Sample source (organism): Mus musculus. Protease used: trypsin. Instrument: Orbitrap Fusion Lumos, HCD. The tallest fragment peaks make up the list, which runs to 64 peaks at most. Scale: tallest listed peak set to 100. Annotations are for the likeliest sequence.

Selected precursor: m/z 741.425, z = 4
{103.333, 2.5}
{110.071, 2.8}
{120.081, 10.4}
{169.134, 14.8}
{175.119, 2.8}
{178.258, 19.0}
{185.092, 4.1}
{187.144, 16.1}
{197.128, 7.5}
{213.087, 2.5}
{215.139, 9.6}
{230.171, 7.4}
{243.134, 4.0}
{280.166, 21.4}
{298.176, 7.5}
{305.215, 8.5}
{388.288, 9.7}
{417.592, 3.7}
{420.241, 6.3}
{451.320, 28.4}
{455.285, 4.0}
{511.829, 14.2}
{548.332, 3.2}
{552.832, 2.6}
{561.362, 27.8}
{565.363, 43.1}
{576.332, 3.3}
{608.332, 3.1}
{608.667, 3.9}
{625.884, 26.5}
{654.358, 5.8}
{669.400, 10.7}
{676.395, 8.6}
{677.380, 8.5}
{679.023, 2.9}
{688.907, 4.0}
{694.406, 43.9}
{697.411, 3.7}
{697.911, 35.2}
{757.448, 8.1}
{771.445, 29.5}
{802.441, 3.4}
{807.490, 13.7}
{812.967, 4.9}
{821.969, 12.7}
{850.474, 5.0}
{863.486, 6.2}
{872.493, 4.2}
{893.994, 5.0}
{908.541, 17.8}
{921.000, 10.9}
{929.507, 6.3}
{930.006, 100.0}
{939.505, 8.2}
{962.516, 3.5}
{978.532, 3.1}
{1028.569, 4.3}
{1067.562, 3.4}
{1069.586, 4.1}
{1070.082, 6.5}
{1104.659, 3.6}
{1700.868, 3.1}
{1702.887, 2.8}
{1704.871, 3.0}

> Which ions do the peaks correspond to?
y1 +K(tmtpro): 451.320
y2 +N: 565.363
y3 +E: 694.406
y4 +I: 807.490
y5 +T: 908.541
y7 +PV: 1104.659
y7++: 552.832
b1 +(tmtpro)-D: 420.241
b3++ +GK(tmtpro): 455.285
b4++ +L: 511.829
b5++ +V: 561.362
b6++ +E: 625.884
b7++ +S: 669.400
b8++ +G: 697.911
b9++ +F: 771.445
b10++ +T: 821.969
b11++ +T: 872.493
b12++ +D: 930.006
b13++ +P: 978.532
y2-NH3: 548.332
y3-H2O: 676.395
y3-NH3: 677.380
b8-H2O++: 688.907
b10-H2O++: 812.967
b11-H2O++: 863.486
b12-H2O++: 921.000
b15-H2O++: 1069.586
b15-NH3++: 1070.082
internal PV-CO: 169.134
internal DP-CO: 185.092
internal TI-CO: 187.144
internal PV: 197.128
internal DP: 213.087
internal TI: 215.139
internal IE: 243.134
internal PVT-H2O: 280.166
internal PVT: 298.176
immonium F: 120.081
tag ion: 305.215

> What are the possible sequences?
{"(tmtpro)-DGK(tmtpro)LVESGFTTDPVTIENK(tmtpro)": "good, 90%"}

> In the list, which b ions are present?
b1, b3, b4, b5, b6, b7, b8, b9, b10, b11, b12 and b13.

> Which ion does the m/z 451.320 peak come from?
m/z 451.320 is identified as y1, representing the last residue (K), charge 1+.